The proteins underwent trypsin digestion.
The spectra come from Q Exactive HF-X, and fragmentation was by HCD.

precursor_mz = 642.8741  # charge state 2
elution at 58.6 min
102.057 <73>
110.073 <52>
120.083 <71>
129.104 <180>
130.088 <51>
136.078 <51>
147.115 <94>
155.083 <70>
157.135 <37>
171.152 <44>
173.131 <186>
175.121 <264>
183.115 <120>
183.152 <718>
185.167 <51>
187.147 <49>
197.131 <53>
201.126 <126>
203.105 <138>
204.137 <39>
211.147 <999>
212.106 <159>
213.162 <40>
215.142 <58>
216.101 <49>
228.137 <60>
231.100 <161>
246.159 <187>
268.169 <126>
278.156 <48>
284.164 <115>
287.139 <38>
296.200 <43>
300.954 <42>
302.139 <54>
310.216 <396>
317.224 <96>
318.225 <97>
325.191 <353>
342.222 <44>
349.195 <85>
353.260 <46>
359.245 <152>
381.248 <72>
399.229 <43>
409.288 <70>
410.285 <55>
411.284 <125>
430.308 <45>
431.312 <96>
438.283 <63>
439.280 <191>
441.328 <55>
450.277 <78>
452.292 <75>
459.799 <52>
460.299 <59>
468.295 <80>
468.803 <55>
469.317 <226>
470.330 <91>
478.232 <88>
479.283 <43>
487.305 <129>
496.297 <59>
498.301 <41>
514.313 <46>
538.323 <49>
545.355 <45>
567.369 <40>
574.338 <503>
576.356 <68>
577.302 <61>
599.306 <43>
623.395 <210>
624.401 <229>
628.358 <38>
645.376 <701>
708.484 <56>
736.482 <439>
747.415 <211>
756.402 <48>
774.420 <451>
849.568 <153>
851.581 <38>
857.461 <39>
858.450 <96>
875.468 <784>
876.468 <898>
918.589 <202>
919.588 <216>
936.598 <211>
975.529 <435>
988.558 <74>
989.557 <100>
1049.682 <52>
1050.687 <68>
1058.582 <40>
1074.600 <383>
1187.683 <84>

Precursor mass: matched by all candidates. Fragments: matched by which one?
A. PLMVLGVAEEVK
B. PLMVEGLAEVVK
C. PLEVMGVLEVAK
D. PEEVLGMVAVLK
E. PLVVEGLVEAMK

Answer E: PLVVEGLVEAMK. b and y ions with a match: 4 for A, 4 for B, 5 for C, 3 for D and 13 for E.

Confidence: 99%
Peak labels:
y1: 147.115
y2: 278.156
y3: 349.195
y4: 478.232
y5: 577.302
y7: 747.415
y8: 876.468
y9: 975.529
y10: 1074.600
y11: 1187.683
b2: 211.147
b3: 310.216
b4: 409.288
b5: 538.323
y1-H2O: 129.104
y1-NH3: 130.088
y8-H2O: 858.450
a2: 183.152
int VEGL: 399.229
E immonium: 102.057